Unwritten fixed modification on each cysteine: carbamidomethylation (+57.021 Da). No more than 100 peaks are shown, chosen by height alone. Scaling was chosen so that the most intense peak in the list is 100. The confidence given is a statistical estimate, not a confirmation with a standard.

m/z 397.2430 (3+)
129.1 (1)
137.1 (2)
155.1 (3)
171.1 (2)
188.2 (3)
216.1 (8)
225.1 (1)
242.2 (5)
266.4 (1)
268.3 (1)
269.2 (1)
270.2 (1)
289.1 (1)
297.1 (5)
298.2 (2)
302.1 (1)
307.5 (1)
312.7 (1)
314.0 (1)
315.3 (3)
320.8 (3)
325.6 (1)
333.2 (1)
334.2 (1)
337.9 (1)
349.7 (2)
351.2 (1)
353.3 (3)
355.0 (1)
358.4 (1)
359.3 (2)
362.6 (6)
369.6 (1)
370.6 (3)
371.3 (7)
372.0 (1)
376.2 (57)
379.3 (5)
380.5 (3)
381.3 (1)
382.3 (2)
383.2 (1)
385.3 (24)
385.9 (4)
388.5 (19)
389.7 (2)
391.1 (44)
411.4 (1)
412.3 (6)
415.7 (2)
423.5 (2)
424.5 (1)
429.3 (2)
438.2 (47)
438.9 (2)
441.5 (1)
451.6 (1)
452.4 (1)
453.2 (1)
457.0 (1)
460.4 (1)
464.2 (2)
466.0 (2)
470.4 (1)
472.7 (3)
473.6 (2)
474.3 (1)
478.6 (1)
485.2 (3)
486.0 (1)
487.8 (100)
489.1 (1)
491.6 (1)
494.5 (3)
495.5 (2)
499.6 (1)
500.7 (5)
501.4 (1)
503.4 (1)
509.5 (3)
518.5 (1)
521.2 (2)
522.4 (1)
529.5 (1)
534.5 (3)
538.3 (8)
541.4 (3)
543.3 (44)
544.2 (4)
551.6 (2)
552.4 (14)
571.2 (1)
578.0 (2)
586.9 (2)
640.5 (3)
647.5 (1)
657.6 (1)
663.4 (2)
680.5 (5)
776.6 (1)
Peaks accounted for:
ion	m/z
y1	155.1
y2	242.2
y4	412.3
y5	541.4
y6	640.5
y6++	320.8
y7++	388.5
y8++	438.2
y9++	487.8
y10++	538.3
b2	216.1
b3	315.3
a2	188.2
prec-H2O+++	391.1
Sequence: NTVVK(+8.01)VEGISK(+8.01) [firm]
Calculated mass: 1188.7049 Da; Error: +1.9 ppm; Matched intensity: 47%; Backbone bonds with an ion: 9 of 10; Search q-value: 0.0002; Source protein: Large ribosomal subunit protein uL6 (rplF, A6QJ77); Protein positions: 128-138; Species: Staphylococcus aureus; Precursor neutral mass: 1188.707 Da; Residues whose order the peaks leave open: G8-I9

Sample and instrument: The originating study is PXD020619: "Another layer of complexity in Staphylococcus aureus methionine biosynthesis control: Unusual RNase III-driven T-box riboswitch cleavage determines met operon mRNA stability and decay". Source species: Staphylococcus aureus subsp. aureus str. Newman. Proteolysis: trypsin. Dissociation method: CID. Fragment masses are of low resolution, good to about 0.5 m/z.